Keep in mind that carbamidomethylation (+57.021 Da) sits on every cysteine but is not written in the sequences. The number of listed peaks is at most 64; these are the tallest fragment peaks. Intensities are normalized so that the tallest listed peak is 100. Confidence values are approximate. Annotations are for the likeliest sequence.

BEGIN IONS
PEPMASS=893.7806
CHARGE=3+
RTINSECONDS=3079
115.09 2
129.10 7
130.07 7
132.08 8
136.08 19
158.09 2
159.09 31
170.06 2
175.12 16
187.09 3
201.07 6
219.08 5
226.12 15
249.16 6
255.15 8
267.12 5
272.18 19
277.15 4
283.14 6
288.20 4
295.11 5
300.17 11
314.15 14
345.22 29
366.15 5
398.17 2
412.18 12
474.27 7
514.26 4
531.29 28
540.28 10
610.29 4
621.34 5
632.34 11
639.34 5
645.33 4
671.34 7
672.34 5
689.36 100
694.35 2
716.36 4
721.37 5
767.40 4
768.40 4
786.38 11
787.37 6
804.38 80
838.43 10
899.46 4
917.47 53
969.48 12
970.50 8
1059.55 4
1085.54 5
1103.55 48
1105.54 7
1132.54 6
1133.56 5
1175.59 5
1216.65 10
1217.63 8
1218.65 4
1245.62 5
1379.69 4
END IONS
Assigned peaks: 175.12 = y1 +R, 288.20 = y2 +L, 345.22 = y3 +G, 474.27 = y4 +E, 531.29 = y5 +G, 632.34 = y6 +T, 689.36 = y7 +G, 804.38 = y8 +D, 917.47 = y9 +I, 1103.55 = y10 +W, 1379.69 = y12 +YI, 219.08 = b2 +MS, 970.50 = b9, 158.09 = y1-NH3, 514.26 = y5-NH3, 671.34 = y7-H2O, 672.34 = y7-NH3, 786.38 = y8-H2O, 899.46 = y9-H2O, 1085.54 = y10-H2O, 201.07 = b2-H2O, 314.15 = b3-H2O, 226.12 = int. PQ, 249.16 = int. YI-CO, 267.12 = int. MY-CO, 272.18 = int. IW-CO, 277.15 = int. YI, 283.14 = int. PQG, 295.11 = int. MY, 300.17 = int. IW, 366.15 = int. AMY, 412.18 = int. PQGE, 540.28 = int. PQGEK, 639.34 = int. PQGEKV, 136.08 = imm Y, 159.09 = imm W
Proposed peptide: MSLPQGEKVQAMYIWIDGTGEGLR
Confidence in the match: 99%
Modified residues: none
Formula: C118H187N31O36S2
Calculated monoisotopic mass: 2678.3196 Da
Share of listed intensity explained: 80%
Cleavages seen: 13 of 23
Residues whose order the peaks leave open: M1-S2, L3-V9, Q10-M12, Y13-I14

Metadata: organism=Homo sapiens. Ion dissociation was performed by HCD.